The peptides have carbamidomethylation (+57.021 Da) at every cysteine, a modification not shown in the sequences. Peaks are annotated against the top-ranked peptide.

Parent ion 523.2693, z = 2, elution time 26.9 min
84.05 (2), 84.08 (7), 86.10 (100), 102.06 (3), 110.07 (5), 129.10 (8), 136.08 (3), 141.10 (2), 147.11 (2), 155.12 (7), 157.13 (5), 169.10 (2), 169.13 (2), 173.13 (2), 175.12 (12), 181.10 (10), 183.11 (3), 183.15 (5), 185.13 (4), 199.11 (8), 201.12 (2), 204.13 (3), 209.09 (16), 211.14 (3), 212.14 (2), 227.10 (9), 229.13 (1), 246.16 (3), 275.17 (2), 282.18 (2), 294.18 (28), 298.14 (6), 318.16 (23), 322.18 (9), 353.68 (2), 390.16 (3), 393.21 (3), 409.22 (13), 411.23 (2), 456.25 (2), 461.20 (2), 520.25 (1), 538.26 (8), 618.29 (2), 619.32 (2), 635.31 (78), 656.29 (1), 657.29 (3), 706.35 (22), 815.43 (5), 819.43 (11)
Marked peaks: 175.12 -> y1 +R; 246.16 -> y2 +A; 409.22 -> y3 +Y; 538.26 -> y4 +E; 635.31 -> y5 +P; 318.16 -> y5 2+; 706.35 -> y6 +A; 353.68 -> y6 2+; 819.43 -> y7 +I; 227.10 -> b2 +EP; 411.23 -> b4 +IA; 229.13 -> y2-NH3; 520.25 -> y4-H2O; 618.29 -> y5-NH3; 209.09 -> b2-H2O; 322.18 -> b3-H2O; 393.21 -> b4-H2O; 102.06 -> a1; 199.11 -> a2; 141.10 -> AP-CO internal; 157.13 -> IA-CO internal; 169.10 -> AP internal; 183.15 -> PI-CO internal; 185.13 -> IA internal; 211.14 -> PI internal; 282.18 -> PIA internal; 298.14 -> APE internal; 390.16 -> PEY internal; 461.20 -> APEY internal; 84.05 -> imm E-H2O; 86.10 -> imm L/I; 136.08 -> imm Y
Likeliest peptide: EPIAPEYAR (0.99)
Modifications: none
Molecular formula: C47H72N12O15
Theoretical neutral mass: 1044.5240 Da
Error: +0.0 ppm
Intensity explained: 79%
Bond coverage: 7 of 8
Protein match: Alanine dehydrogenase (ald, Q1D4V2)
Order taken from the database: E1-P2

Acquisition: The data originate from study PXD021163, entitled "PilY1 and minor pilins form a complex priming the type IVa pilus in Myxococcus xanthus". Organism: Myxococcus xanthus DK 1622. Proteolytic enzyme: trypsin. Note that the instrument was Q Exactive.